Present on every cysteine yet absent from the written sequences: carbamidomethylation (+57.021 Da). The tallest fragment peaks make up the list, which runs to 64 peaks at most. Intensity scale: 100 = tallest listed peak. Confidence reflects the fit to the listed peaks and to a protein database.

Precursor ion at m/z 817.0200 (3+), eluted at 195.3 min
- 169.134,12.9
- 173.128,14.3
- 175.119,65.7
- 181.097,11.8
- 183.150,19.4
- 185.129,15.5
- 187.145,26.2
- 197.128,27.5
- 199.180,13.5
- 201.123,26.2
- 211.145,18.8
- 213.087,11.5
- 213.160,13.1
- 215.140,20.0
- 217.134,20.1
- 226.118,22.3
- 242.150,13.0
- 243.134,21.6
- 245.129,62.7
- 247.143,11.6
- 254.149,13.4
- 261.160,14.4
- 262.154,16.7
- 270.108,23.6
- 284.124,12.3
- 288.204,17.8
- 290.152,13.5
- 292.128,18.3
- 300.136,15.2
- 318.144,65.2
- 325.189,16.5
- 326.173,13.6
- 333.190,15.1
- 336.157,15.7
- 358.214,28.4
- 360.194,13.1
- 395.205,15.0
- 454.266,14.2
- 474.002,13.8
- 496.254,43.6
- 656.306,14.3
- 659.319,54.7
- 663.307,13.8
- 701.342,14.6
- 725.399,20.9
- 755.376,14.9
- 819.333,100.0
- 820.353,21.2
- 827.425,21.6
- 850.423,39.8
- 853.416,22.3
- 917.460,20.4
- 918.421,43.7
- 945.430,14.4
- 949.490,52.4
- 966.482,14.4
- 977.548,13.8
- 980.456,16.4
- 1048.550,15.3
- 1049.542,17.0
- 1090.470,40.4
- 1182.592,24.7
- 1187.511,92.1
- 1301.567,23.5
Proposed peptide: FSTMPFLYCNPGDVCYYASR picked at isotope +1, probability 90%
Theoretical neutral mass: 2447.0385 Da
Matched intensity: 38%
Bond coverage: 10 of 19
Taxon: Homo sapiens
Neutral mass: 2448.038 Da (M+1 peak)
Stretches of unproven order: F1-T3, M4-C9, G12-D13, V14-C15
Identified fragments: y10 (1187.511); y1 (175.119); b3-H2O (318.144); y2-NH3 (245.129); y5 (659.319); y7 (918.421); y4 (496.254); y9 (1090.470); int(PFL) (358.214); int(PGD) (270.108); y11 (1301.567); y2 (262.154); b3 (336.157); y3 (333.190); int(FL) (261.160)

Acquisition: Sample origin: Homo sapiens. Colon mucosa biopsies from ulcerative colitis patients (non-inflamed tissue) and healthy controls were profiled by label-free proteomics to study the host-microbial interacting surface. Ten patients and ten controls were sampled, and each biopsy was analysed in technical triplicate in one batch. Sample conditions: material: colon mucosa biopsy (sigmoid); clinical group: healthy control; method: nanoLC C18, Q Exactive Plus, positive DDA, label-free. Digestion was done with trypsin. Dissociation method: HCD.